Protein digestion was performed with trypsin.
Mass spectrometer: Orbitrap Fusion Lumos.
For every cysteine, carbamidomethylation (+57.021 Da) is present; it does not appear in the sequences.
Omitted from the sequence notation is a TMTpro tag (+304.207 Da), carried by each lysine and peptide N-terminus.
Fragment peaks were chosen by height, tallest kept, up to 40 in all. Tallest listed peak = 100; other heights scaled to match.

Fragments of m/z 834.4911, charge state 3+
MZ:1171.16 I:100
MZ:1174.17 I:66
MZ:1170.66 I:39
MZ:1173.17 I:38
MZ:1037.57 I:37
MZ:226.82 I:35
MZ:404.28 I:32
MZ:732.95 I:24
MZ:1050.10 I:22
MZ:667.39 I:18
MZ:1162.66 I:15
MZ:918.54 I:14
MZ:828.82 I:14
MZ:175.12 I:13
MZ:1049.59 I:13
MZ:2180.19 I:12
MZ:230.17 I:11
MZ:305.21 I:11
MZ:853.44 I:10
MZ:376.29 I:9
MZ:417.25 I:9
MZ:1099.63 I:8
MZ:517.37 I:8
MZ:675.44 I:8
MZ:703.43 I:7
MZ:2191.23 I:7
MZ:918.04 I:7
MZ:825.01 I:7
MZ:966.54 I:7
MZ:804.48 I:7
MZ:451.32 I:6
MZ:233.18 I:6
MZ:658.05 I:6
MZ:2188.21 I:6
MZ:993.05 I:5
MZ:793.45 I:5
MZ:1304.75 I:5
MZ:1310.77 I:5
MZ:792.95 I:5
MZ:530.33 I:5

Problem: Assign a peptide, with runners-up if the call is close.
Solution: VLGETIKDALGEHILER
Confidence in the match: near certain

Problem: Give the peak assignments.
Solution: 175.12 = y1, 305.21 = whole tag, 376.29 = a1, 404.28 = b1, 417.25 = y3, 517.37 = b2, 530.33 = y4, 667.39 = y5, 675.44 = b7^2, 703.43 = b4, 732.95 = b8^2, 792.95 = y11^2, 793.45 = y11^2+i, 804.48 = b5, 825.01 = b10^2, 828.82 = precursor-NH3^3, 918.04 = b12^2, 918.54 = b12^2+i, 966.54 = y8, 993.05 = y15^2, 1037.57 = y9, 1049.59 = y16^2, 1050.10 = y16^2+i

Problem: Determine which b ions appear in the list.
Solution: b1, b2, b4, b5, b7, b8, b10 and b12.

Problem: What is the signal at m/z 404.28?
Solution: The signal at m/z 404.28 is annotated b1: the first residue (V), charge 1+.

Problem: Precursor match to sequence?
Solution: The computed m/z is 834.4909; the error is therefore +0.2 ppm.